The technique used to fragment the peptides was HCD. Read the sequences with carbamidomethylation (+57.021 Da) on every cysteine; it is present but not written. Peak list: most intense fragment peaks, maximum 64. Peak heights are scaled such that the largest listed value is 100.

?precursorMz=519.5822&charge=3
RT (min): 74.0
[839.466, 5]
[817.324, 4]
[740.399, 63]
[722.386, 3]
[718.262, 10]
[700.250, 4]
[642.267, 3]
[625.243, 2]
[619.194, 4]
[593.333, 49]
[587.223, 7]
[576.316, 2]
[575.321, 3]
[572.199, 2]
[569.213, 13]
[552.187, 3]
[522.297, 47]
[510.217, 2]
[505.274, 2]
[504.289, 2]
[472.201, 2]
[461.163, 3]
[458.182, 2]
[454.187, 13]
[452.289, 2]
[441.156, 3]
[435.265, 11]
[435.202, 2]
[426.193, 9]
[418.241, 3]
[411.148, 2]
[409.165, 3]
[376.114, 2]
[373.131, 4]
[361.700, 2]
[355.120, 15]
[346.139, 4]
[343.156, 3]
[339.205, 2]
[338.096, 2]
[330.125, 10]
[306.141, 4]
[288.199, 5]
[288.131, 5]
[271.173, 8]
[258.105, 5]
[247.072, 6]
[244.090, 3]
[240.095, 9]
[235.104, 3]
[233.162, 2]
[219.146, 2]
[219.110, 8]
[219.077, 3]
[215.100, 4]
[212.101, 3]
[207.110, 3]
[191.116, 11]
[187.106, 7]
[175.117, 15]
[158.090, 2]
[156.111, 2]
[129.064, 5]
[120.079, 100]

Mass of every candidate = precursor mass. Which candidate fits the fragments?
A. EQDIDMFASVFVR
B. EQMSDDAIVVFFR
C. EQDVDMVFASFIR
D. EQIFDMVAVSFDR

C, namely EQDVDMVFASFIR. Count the b and y ions that match: 3 for A, 2 for B, 13 for C and 3 for D.

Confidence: very strong, 99%
Assigned peaks:
immonium F	120.079
y1-17	158.090
y1	175.117
int. DV-28	187.106
int. FA-28	191.116
int. SF-28	207.110
int. DV	215.100
int. DM-28	219.077
int. FA	219.110
int. SF	235.104
b2-18	240.095
int. QD	244.090
int. DM	247.072
b2	258.105
y2-17	271.173
int. FAS-18	288.131
y2	288.199
int. FAS	306.141
int. DVD	330.125
int. QDV	343.156
int. VDM	346.139
b3-18	355.120
y6-18^2	361.700
b3	373.131
y3-17	418.241
y3	435.265
b4-18	454.187
int. QDVD	458.182
int. DVDM	461.163
b4	472.201
y4-18	504.289
y4-17	505.274
y4	522.297
b5-18	569.213
y5-18	575.321
b5	587.223
y5	593.333
b6-18	700.250
b6	718.262
y6-18	722.386
y6	740.399
b7	817.324
y7	839.466